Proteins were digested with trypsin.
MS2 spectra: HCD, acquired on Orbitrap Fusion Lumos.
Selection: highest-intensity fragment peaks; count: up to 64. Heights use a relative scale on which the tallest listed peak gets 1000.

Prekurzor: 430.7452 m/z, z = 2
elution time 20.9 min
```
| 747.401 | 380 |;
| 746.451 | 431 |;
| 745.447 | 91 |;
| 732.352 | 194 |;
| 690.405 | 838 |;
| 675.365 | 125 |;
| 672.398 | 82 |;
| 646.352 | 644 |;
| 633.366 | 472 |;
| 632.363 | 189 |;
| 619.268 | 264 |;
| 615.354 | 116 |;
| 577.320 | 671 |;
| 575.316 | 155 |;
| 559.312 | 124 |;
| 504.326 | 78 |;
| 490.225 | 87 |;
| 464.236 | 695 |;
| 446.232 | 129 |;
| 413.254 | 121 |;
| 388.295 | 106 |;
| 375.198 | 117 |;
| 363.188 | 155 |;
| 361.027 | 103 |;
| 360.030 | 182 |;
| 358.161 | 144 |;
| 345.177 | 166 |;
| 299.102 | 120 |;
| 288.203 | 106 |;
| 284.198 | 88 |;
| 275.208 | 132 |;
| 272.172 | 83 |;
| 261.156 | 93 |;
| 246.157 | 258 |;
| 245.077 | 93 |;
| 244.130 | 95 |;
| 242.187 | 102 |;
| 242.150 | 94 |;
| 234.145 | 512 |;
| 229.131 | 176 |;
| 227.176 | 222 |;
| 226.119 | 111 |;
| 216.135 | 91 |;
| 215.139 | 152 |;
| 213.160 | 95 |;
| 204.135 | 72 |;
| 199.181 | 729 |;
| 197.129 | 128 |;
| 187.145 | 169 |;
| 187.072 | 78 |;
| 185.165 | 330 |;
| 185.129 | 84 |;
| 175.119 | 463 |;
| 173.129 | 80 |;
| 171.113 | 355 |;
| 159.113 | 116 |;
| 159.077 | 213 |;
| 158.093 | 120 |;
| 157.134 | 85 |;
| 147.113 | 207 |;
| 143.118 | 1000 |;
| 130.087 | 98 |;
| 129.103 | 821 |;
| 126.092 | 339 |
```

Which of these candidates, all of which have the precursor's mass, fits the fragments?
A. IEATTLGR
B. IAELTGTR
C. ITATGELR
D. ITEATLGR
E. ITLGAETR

ITATGELR, candidate C. Matched b and y ions by option: 2 for A, 3 for B, 6 for C, 4 for D and 4 for E.

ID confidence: confident
Peak labels:
* 175.119 = y1
* 288.203 = y2
* 575.316 = y5
* 646.352 = y6
* 747.401 = y7
* 215.139 = b2
* 158.093 = y1-NH3
* 197.129 = b2-H2O
* 187.145 = a2
Probable co-eluting peptide: AVILTESK, charge 2, m/z 430.76; its peaks: y1 147.113, b2 171.113, y2 234.145, b3 284.198, y3 363.188, y4 464.236, y5 577.320, y6 690.405